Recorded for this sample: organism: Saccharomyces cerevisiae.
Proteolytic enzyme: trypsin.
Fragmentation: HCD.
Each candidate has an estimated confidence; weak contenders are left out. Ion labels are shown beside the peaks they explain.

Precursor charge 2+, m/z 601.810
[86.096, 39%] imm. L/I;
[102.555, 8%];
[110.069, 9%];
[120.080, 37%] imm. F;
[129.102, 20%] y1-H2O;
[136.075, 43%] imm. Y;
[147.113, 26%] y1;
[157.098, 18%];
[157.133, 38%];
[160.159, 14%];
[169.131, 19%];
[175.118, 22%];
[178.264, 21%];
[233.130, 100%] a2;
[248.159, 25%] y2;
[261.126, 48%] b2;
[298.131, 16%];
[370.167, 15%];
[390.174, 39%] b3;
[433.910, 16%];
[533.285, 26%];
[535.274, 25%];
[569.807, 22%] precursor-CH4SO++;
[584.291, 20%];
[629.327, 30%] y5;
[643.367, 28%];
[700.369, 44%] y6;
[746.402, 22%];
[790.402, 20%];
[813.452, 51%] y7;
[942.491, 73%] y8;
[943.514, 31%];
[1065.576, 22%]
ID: M(+15.99)LELAAYFTK, near certain
Modifications: oxidation on M1
Cleavages seen: 6 of 9
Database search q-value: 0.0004